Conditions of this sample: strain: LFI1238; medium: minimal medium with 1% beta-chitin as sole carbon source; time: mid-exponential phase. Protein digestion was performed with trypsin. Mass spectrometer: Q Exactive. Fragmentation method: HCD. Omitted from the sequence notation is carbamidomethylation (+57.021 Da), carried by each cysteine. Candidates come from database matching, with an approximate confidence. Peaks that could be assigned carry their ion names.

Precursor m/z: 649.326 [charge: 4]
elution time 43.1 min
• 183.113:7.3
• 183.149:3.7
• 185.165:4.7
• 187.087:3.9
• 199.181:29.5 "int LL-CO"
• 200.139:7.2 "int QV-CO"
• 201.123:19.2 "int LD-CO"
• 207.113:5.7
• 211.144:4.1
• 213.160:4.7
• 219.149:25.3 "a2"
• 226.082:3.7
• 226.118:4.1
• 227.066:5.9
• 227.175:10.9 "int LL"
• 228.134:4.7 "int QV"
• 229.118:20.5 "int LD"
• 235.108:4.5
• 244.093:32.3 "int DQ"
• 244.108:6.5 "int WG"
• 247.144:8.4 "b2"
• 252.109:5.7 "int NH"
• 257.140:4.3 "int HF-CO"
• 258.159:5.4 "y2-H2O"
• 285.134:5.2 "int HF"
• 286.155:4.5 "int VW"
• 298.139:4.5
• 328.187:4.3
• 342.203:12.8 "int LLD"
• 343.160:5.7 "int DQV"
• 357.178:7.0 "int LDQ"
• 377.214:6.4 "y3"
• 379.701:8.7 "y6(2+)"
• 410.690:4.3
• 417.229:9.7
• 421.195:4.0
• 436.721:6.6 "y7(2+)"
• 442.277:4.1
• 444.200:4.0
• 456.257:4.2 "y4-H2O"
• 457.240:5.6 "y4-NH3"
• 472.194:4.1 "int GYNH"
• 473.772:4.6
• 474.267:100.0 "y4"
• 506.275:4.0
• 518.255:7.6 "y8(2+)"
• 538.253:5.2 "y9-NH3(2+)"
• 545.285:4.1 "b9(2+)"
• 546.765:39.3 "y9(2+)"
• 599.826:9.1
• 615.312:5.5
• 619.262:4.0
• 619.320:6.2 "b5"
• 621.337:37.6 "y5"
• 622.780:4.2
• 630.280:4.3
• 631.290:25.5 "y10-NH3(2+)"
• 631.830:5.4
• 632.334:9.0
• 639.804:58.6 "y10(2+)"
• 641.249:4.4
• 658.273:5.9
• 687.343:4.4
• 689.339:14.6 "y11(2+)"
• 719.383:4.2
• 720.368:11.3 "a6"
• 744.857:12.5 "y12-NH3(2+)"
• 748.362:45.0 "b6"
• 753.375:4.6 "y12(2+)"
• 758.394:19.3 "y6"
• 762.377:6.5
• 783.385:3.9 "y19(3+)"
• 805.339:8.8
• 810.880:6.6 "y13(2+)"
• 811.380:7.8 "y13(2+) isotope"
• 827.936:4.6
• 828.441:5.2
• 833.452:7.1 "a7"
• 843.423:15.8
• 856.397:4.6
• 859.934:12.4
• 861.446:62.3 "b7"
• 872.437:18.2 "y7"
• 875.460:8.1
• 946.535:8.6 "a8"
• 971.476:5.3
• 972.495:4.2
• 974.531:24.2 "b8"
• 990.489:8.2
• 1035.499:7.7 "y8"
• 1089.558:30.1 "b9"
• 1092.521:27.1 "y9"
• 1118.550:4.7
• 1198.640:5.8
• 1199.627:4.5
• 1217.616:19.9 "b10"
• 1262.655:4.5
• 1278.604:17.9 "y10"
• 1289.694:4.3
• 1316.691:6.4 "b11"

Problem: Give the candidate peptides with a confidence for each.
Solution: VFTRDELLDQVWGYNHFPTTR 99%

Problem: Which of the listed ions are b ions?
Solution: b2, b5, b6, b7, b8, b9, b10 and b11.

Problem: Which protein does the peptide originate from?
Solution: Transcriptional regulator, response regulator (VSAL_II0650, B6ERS0), residues 151 to 171.

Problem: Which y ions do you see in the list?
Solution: y3, y4, y5, y6, y7, y8, y9, y10, y11, y12, y13 and y19.

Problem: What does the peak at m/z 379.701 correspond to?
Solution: The ion at m/z 379.701 is y6(2+), corresponding to the last 6 residues (HFPTTR), charge 2+.